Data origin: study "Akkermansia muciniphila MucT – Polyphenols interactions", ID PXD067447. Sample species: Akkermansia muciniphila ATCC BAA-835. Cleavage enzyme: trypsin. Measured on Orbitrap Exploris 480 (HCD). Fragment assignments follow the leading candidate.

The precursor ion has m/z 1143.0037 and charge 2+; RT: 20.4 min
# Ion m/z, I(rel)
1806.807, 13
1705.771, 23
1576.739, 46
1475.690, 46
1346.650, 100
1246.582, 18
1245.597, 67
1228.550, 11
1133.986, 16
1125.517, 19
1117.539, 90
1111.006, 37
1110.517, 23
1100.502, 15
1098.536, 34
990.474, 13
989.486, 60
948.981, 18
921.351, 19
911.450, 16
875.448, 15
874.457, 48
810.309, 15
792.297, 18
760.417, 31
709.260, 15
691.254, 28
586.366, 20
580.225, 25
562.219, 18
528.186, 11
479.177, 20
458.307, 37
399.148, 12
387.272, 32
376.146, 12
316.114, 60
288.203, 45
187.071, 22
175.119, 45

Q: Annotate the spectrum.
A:
* 1346.650 = y11
* 1117.539 = y9
* 1245.597 = y10
* 989.486 = y8
* 316.114 = b3
* 874.457 = y7
* 1475.690 = y12
* 1576.739 = y13
* 175.119 = y1
* 288.203 = y2
* 458.307 = y4
* 387.272 = y3
* 760.417 = y6
* 691.254 = b6-H2O
* 580.225 = b5
* 1705.771 = y14
* 187.071 = b2
* 479.177 = b4
* 586.366 = y5
* 921.351 = b8-H2O
* 792.297 = b7-H2O
* 562.219 = b5-H2O
* 1133.986 = prec-H2O++
* 810.309 = b7
* 1100.502 = y9-NH3
* 709.260 = b6
* 1806.807 = y15

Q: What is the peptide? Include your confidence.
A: DAEYTETETQQDNC(pam)QAVIR
Assignment confidence: good, 90%
Next best: none found

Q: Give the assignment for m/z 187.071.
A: The ion b2 accounts for m/z 187.071: the first 2 residues (DA), charge 1+.